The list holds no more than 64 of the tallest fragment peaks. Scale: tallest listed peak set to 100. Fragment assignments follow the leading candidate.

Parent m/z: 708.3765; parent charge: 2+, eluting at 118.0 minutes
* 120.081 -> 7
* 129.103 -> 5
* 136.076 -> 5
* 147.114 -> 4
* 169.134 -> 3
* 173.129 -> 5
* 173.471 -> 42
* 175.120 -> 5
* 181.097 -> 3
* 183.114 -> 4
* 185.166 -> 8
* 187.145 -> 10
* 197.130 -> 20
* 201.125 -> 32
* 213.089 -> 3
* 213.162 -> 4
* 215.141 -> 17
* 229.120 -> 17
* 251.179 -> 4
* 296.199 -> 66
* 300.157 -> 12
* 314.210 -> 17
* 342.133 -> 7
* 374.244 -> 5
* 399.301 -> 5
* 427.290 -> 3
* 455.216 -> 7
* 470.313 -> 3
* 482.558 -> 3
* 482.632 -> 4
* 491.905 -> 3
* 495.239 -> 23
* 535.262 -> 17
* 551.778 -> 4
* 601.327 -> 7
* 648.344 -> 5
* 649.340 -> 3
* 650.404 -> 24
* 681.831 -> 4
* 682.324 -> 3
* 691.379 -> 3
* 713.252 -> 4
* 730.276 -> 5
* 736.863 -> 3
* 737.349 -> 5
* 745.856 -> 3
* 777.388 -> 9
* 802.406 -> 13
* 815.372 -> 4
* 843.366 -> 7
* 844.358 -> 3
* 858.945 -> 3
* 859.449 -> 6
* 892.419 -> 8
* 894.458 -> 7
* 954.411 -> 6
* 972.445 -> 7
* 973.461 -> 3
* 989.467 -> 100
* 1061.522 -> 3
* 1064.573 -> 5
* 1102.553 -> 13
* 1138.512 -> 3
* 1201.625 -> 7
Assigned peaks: 129.103 y1-H2O+, 147.114 y1+, 173.129 int. TV-CO, 183.114 int. TV-H2O, 185.166 int. VL-CO, 187.145 a2+, 197.130 b2-H2O+, 201.125 int. TV, 213.089 int. PD, 213.162 int. VL, 215.141 b2+, 296.199 b3-H2O+, 314.210 b3+, 342.133 int. PDE, 374.244 y3+, 399.301 a4+, 427.290 b4+, 455.216 int. LPDE, 495.239 y8++, 535.262 y4+, 551.778 y9++, 648.344 y5+, 730.276 int. PDEIC[Carboxymethyl]N, 777.388 y6+, 892.419 y7+, 972.445 y8-NH3+, 989.467 y8+, 1102.553 y9+, 1201.625 y10+
Putative peptide: LTVLPDEIC[Carboxymethyl]NLK (confident)
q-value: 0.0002
Source protein: Leucine-rich repeat-containing protein 57 (LRRC57, Q8N9N7)
Taxon: Homo sapiens
Precursor neutral mass: 1414.738 Da
Residues whose order the peaks leave open: L1-T2, N10-L11

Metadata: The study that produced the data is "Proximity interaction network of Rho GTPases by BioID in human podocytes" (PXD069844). Species sampled: Homo sapiens. Sample conditions: material: immortalized podocytes, streptavidin pulldown; treatment: BioID bait Rac1; genotype: wild type. For digestion, trypsin was used. Instrument for these spectra: Orbitrap Fusion.